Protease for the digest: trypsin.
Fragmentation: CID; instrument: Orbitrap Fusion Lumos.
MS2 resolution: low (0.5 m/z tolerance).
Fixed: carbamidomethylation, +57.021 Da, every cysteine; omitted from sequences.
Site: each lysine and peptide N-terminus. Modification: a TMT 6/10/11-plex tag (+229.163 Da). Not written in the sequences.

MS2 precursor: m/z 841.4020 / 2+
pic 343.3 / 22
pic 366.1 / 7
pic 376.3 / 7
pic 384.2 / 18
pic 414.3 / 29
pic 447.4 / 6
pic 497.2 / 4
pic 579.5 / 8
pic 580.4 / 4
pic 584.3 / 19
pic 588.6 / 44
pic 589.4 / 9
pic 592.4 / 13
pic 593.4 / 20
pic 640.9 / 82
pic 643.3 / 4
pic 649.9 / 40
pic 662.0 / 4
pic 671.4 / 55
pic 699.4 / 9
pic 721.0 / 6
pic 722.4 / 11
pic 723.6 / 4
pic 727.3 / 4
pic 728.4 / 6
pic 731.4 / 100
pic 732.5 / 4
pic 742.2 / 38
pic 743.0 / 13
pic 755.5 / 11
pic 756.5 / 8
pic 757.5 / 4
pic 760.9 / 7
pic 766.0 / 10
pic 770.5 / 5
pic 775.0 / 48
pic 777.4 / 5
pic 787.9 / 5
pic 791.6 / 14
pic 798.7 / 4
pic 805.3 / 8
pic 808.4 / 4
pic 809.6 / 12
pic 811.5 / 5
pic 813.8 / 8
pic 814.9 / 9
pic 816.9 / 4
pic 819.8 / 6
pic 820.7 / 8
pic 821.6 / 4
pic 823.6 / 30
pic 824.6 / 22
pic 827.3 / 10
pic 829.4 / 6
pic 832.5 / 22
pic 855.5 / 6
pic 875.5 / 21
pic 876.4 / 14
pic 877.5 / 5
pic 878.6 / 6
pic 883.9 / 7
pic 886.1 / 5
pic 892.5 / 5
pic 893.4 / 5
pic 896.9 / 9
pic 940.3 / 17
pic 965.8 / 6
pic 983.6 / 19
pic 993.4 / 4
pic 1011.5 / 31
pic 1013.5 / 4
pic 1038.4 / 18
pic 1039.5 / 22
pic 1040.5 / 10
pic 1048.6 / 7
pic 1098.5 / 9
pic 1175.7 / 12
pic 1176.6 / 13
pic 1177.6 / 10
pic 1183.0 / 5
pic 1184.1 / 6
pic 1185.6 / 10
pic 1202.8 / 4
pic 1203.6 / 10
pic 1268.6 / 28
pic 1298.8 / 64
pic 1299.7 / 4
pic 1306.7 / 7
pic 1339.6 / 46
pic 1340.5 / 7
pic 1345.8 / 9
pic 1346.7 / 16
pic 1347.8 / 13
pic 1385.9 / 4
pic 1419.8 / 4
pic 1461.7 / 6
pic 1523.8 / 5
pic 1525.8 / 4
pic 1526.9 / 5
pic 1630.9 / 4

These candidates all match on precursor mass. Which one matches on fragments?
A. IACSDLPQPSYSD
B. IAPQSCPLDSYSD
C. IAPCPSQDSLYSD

(C)
b and y ions that find a matching peak: 7 for A, 10 for B and 17 for C.

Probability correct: 0.99
Ions assigned: 343.3 is b1+ | 366.1 is y3-H2O+ | 384.2 is y3+ | 414.3 is b2+ | 497.2 is y4+ | 584.3 is y5+ | 643.3 is a4+ | 671.4 is b4+ | 699.4 is y6+ | 827.3 is y7+ | 832.5 is parent-H2O++ | 855.5 is b6+ | 983.6 is b7+ | 993.4 is y9-H2O+ | 1011.5 is y9+ | 1098.5 is b8+ | 1185.6 is b9+ | 1268.6 is y11+ | 1298.8 is b10+ | 1299.7 is b10+ isotope | 1339.6 is y12+ | 1340.5 is y12+ isotope | 1461.7 is b11+